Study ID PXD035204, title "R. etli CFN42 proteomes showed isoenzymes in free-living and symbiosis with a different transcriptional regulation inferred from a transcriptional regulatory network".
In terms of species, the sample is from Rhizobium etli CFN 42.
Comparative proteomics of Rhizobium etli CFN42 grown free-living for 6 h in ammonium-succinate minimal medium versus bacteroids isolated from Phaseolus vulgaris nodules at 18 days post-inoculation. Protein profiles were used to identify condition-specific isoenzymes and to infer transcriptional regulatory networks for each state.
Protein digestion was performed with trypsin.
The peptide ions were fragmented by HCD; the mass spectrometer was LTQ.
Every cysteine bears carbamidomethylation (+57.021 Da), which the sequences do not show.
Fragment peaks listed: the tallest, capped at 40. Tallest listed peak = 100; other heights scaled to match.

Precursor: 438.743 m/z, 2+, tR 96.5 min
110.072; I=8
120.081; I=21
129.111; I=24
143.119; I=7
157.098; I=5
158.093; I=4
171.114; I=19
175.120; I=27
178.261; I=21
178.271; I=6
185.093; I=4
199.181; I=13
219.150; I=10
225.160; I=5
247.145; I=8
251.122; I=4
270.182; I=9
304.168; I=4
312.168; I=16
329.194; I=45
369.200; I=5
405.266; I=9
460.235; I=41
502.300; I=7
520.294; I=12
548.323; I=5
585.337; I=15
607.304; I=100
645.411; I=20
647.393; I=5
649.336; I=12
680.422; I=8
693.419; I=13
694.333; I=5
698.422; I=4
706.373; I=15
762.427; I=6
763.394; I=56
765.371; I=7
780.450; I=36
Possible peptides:
1. LGVFMPGR (0.99)
PTMs: none | Formula: C40H65N11O9S | Calculated monoisotopic mass: 875.4687 Da | Bonds covered: 6 of 7 | Protein: UDP-N-acetylenolpyruvoylglucosamine reductase (murB, Q2K6C3)
Fragment matches:
* 607.30 = y5
* 763.39 = y7
* 329.19 = y3
* 460.24 = y4
* 175.12 = y1
* 120.08 = immonium F
* 171.11 = b2
* 312.17 = y3-NH3
* 706.37 = y6
* 219.15 = internal-VF-CO
* 270.18 = b3
* 247.15 = internal-VF
* 143.12 = a2
* 157.10 = internal-GV
* 304.17 = internal-GVF
* 158.09 = y1-NH3